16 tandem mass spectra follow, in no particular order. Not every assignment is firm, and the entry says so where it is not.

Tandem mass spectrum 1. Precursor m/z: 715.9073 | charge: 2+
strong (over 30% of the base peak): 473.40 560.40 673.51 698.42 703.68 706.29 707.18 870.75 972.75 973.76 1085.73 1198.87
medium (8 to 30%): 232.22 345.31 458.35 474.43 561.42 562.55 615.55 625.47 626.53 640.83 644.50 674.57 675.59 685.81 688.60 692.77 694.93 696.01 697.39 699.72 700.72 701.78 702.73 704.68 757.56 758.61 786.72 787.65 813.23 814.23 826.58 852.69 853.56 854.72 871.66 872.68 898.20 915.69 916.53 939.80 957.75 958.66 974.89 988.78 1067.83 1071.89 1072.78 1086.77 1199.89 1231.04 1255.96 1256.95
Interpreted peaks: 972.75 [y9], 1199.89 [y11 +NL], 1255.96 [b12], 345.31 [b3 or y3], 458.35 [b4 or y4], 1085.73 [y10 or b10], 706.29 [precursor-H2O 2+], 973.76 [y9 M+1], 1256.95 [b12 M+1]
Best hit: TENLSEAKVIGLR selected as M+1
P(correct): 70%
Competing matches: IGAGFARGANGLIGR selected as M+1 5%; other 25%
Precursor neutral mass: 1429.800 Da (M+1 peak)

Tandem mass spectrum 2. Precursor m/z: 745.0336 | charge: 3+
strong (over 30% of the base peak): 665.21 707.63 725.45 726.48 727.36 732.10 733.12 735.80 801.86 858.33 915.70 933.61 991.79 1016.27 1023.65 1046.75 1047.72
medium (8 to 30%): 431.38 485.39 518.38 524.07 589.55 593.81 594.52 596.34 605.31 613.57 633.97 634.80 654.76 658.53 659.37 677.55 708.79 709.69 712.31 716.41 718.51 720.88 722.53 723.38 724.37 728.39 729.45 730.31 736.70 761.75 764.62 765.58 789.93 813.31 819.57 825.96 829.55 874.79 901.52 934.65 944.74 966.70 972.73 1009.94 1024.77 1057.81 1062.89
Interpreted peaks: 518.38 [y4], 589.55 [y5 +A], 718.51 [y6 +E], 819.57 [y7 +T], 966.70 [y8 +F], 1023.65 [y9 +G], 765.58 [b7], 933.61 [b9 +PA], 1046.75 [b10 +L], 524.07 [b10 2+], 633.97 [b12 2+ +YG], 707.63 [b13 2+ +F], 858.33 [b16 2+ +TEA], 915.70 [b17 2+ +D], 934.65 [b9 M+1], 1024.77 [y9 M+1], 1047.72 [b10 M+1]
Best hit: VPPEDLNPALYGFTEADLDR selected as M+1
P(correct): 90%
Competing matches: none
Precursor neutral mass: 2232.079 Da (M+1 peak)

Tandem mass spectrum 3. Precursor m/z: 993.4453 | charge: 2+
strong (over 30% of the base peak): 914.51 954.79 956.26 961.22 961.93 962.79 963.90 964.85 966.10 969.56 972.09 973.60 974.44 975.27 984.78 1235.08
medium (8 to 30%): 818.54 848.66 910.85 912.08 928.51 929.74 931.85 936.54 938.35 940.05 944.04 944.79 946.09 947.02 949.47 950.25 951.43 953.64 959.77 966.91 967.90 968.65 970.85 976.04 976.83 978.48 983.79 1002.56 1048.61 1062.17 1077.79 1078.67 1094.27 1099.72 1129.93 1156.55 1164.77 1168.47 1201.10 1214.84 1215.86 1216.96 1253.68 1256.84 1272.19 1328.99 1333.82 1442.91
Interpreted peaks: 983.79 [precursor-H2O 2+]
Best hit: ASPASEDIHDNVEEEQSK selected as M+1
P(correct): 45%
Competing matches: other 55%
Precursor neutral mass: 1984.876 Da (M+1 peak)

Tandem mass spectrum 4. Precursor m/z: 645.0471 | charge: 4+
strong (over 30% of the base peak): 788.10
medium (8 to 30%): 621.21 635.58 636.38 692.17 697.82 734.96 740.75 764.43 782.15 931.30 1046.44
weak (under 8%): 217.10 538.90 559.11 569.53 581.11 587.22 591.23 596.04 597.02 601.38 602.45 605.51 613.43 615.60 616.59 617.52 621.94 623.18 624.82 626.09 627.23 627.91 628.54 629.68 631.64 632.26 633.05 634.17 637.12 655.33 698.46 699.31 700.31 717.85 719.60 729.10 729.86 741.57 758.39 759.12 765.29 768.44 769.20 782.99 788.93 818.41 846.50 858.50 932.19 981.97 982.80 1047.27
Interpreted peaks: no ion series assigned
Best hit: no reliable match
Precursor neutral mass: 2576.159 Da

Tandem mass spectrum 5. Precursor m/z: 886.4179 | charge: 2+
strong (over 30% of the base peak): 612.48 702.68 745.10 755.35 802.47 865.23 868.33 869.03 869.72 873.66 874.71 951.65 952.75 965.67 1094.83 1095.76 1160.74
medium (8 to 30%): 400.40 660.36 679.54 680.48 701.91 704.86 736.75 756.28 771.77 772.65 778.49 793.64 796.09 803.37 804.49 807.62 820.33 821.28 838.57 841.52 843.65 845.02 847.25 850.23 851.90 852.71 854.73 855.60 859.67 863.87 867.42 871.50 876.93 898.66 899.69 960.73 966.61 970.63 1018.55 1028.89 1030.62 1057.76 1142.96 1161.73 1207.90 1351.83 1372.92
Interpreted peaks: 400.40 [y3 +PQR], 612.48 [y5 +PD], 802.47 [y6 +W(kyn)], 965.67 [y7 +Y], 1094.83 [y8 +E], 1207.90 [y9 +I], 1351.83 [y11 +GS], 807.62 [b8], 970.63 [b9 +Y], 1160.74 [b10 +W(kyn)], 1372.92 [b12 +PD], 803.37 [y6 M+1], 966.61 [y7 M+1], 1095.76 [y8 M+1], 1161.73 [b10 M+1]
Best hit: YVSAGSIEYW(kyn)PDPQR
P(correct): 90%
Competing matches: none
Precursor neutral mass: 1770.821 Da

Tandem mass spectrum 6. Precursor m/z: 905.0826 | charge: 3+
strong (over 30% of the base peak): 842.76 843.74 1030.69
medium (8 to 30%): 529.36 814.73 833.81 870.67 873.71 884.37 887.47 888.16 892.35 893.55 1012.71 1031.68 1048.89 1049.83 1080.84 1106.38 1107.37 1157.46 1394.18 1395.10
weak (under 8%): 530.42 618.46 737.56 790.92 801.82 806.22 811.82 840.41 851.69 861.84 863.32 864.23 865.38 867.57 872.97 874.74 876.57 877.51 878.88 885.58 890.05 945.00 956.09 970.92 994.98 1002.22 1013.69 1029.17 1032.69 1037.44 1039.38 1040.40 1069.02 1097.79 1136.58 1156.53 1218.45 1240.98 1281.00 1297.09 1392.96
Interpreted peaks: no ion series assigned
Best hit: unassigned
Precursor neutral mass: 2712.226 Da

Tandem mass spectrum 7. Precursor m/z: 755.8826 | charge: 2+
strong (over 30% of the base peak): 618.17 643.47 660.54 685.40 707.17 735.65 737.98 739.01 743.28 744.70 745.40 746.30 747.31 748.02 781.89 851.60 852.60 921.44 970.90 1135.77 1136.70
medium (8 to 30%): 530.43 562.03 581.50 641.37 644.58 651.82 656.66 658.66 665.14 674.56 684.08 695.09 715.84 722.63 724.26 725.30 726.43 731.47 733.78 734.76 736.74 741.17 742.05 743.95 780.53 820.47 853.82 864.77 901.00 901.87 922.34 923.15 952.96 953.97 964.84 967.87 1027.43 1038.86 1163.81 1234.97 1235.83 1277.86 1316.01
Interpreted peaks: 780.53 [y6], 851.60 [y7 +A], 1135.77 [y10 +GNI], 618.17 [y11 2+ +V], 660.54 [b6], 731.47 [b7 +A], 1277.86 [b11], 530.43 [b5-NH3], 747.31 [precursor-H2O 2+], 1136.70 [y10 M+1]
Best hit: LYVGNIAW(diox)NVDSK
P(correct): 85%
Competing matches: other 15%
Precursor neutral mass: 1509.751 Da

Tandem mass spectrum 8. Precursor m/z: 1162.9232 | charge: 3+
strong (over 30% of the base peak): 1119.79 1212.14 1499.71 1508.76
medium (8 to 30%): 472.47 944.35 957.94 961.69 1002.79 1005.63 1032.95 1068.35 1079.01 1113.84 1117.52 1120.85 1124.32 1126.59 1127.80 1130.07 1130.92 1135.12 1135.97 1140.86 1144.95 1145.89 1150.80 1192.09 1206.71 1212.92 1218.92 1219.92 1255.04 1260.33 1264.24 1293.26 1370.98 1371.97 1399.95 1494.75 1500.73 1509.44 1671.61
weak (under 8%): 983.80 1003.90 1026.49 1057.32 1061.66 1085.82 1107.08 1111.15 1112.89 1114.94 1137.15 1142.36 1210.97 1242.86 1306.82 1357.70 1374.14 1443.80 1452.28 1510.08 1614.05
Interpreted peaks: 472.47 [y4], 961.69 [y8], 1032.95 [y9 +A], 1119.79 [y10 +S], 1218.92 [y11 +V], 944.35 [y17 2+], 1357.70 [y25 2+], 1061.66 [b11], 1370.98 [b14 +PLV], 1079.01 [b21 2+], 1135.12 [b22 2+ +I], 1005.63 [b20-H2O 2+], 1255.04 [b25-H2O 2+], 1499.71 [b29-H2O 2+], 1120.85 [y10 M+1], 1219.92 [y11 M+1], 1371.97 [b14 M+1]
Best hit: SKAETEAGETGPLVTEADIQQIVSAW(diox)TGIPVEK
P(correct): 35%
Competing matches: other 65%
Precursor neutral mass: 3485.748 Da

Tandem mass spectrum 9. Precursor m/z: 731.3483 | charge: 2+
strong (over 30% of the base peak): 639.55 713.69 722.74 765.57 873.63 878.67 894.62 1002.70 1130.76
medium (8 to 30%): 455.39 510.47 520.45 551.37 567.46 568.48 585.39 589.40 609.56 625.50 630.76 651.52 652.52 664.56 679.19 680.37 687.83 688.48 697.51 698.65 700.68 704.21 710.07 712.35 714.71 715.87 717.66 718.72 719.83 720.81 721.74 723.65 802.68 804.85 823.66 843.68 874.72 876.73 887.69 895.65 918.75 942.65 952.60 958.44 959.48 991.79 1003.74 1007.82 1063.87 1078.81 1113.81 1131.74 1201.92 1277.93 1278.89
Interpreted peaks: 510.47 [y4], 625.50 [y5 +D], 873.63 [y7 +FT], 1002.70 [y8 +E], 1130.76 [y9 +Q], 1277.93 [y10 +F], 639.55 [y10 2+], 589.40 [b5], 952.60 [b8 +FTD], 722.74 [precursor-H2O 2+], 874.72 [y7 M+1], 1003.74 [y8 M+1], 1131.74 [y9 M+1], 1278.89 [y10 M+1]
Best hit: SPFQEFTDYLSK
P(correct): 99%
Competing matches: none
Precursor neutral mass: 1460.682 Da

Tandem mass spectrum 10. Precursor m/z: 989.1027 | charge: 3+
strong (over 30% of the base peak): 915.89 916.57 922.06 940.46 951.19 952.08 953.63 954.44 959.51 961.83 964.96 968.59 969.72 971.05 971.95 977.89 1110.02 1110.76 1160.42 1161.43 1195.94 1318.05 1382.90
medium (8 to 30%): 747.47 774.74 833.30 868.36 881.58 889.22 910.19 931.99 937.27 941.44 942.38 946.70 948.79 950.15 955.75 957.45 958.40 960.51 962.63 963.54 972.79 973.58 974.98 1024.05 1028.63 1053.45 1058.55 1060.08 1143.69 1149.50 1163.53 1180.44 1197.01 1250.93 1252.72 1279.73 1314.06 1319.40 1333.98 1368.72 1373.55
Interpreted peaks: 952.08 [y19 2+], 1160.42 [y23 2+], 1195.94 [y24 2+ +A], 1318.05 [y26 2+ +DE], 747.47 [b7], 1163.53 [b11], 1180.44 [b23 2+], 1252.72 [b25 2+ +SG]
Best hit: TTQDEATGEETAAAAEDPAKEDQSGDQAK selected as M+1
P(correct): 40%
Competing matches: TTQDEATGEETAAAAEDPAKEDQSGDQ(deam)AK 5%; other 55%
Precursor neutral mass: 2964.286 Da (M+1 peak)

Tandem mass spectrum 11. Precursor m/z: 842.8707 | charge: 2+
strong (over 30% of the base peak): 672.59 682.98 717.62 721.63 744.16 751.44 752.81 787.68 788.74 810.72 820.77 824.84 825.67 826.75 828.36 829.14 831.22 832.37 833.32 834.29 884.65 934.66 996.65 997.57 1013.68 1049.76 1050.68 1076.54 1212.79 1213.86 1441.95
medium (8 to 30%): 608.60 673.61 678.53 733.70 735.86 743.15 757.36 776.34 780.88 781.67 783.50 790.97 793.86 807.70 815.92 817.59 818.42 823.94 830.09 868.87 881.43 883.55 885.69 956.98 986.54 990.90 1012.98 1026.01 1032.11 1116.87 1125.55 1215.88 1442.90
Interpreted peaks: 672.59 [y6], 787.68 [y7 +D], 934.66 [y8 +F], 1049.76 [y9 +D], 1212.79 [y10 +Y], 1441.95 [y12 +NN(deam)], 721.63 [y12 2+], 751.44 [b6], 1013.68 [b8 +FD], 881.43 [b7-NH3], 673.61 [y6 M+1], 788.74 [y7 M+1], 1050.68 [y9 M+1], 1213.86 [y10 M+1], 1442.90 [y12 M+1]
Best hit: NENN(deam)YDFDPLDVTK
P(correct): 35%
Competing matches: NEN(deam)NYDFDPLDVTK 30%; N(deam)ENNYDFDPLDVTK 5%; other 30%
Precursor neutral mass: 1683.727 Da

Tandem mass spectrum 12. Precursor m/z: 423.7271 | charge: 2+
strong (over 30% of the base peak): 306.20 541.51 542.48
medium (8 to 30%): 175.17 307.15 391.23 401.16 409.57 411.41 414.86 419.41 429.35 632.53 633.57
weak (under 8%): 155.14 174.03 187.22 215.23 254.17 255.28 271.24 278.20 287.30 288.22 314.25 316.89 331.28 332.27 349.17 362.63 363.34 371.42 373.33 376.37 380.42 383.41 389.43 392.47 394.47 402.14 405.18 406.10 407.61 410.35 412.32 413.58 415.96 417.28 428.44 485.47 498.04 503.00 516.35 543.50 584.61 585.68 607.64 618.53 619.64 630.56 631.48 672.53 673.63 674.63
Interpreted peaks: 175.17 [y1 +R], 331.28 [y3 +GV], 428.44 [y4 +P], 541.51 [y5 +L], 306.20 [b2 +SW(diox)], 419.41 [b3 +L], 516.35 [b4 +P], 672.53 [b6 +GV], 314.25 [y3-NH3], 411.41 [y4-NH3], 288.22 [b2-H2O], 401.16 [b3-H2O], 278.20 [a2], 391.23 [a3], 414.86 [precursor-H2O 2+], 402.14 [b3-H2O M+1], 412.32 [y4-NH3 M+1], 542.48 [y5 M+1]
Best hit: SW(diox)LPGVR
P(correct): 90%
Competing matches: none
Precursor neutral mass: 845.440 Da

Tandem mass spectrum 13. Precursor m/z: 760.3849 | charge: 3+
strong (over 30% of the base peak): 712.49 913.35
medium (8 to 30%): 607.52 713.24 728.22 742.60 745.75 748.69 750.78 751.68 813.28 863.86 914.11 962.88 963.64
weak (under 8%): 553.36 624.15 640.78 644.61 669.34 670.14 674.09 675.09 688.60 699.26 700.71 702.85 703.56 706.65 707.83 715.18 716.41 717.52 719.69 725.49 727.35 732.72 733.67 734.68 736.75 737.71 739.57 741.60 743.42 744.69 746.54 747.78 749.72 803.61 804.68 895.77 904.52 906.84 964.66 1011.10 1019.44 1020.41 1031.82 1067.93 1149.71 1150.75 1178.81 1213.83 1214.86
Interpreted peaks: 813.28 [y15 2+], 863.86 [y16 2+ +T], 913.35 [y17 2+ +V], 962.88 [y18 2+ +V], 553.36 [b6], 712.49 [y20 3+ or b14-H2O 2+]
Best hit: GSPLVVTSEEAAHYPN(deam)PPSPTK
P(correct): 35%
Competing matches: GSPLVVTSEEAAHYPNPPSPTK selected as M+1 10%; other 55%
Precursor neutral mass: 2278.133 Da

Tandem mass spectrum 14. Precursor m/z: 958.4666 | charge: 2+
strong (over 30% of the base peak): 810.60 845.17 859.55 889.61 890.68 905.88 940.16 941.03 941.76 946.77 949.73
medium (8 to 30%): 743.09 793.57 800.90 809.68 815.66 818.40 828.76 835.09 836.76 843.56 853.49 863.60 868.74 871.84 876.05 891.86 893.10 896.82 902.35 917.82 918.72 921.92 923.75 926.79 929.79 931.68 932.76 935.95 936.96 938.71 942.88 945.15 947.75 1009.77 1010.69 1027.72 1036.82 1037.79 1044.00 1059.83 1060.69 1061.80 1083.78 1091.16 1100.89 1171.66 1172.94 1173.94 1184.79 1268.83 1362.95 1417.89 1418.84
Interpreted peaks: no ion series assigned
Best hit: none found
Precursor neutral mass: 1914.919 Da

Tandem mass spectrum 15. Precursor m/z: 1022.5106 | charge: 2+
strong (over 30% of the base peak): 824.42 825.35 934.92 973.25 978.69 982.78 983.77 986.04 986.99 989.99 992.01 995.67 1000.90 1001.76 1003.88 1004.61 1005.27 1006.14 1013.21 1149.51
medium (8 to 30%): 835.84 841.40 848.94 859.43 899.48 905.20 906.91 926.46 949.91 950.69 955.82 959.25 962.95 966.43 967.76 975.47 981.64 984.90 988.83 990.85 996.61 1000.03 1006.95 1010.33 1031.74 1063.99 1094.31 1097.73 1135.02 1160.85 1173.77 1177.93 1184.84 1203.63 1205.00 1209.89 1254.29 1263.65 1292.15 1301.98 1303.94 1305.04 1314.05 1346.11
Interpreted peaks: 982.78 [y8], 1097.73 [y9 +D], 859.43 [b8], 841.40 [b8-H2O], 1013.21 [precursor-H2O 2+], 983.77 [y8 M+1]
Best hit: GTIELSEESDPELFHLAR selected as M+1
P(correct): 35%
Competing matches: other 65%
Precursor neutral mass: 2043.007 Da (M+1 peak)

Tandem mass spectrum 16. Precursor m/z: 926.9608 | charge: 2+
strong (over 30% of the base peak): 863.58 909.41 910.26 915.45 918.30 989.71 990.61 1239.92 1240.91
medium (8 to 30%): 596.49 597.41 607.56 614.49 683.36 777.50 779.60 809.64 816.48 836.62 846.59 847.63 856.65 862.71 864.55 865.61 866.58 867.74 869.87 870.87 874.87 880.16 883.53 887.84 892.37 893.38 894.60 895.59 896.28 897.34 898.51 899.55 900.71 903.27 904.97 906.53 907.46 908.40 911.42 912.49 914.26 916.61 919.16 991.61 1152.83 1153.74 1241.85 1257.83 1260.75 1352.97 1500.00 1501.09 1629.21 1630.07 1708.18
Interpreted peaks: 779.60 [y6], 989.71 [y8 +PI], 1152.83 [y9 +Y], 1239.92 [y10 +S], 1352.97 [y11 +I], 1500.00 [y12 +F], 614.49 [b5], 1260.75 [b11], 596.49 [b5-H2O], 846.59 [b7-H2O], 836.62 [a7], 918.30 [precursor-H2O 2+], 847.63 [b7-H2O M+1], 990.61 [y8 M+1], 1153.74 [y9 M+1], 1240.91 [y10 M+1], 1501.09 [y12 M+1]
Best hit: HSEFISYPISVW(diox)VEK
P(correct): 85%
Competing matches: other 15%
Precursor neutral mass: 1851.907 Da

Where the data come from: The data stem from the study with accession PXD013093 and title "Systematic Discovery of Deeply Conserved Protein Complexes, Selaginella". Biological source: Selaginella moellendorffii. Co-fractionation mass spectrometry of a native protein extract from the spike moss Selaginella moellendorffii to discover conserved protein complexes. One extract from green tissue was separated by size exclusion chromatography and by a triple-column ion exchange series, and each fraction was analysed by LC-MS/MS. The protease used was trypsin. Data acquired on Orbitrap Fusion Lumos. MS2 resolution: low (0.5 m/z tolerance).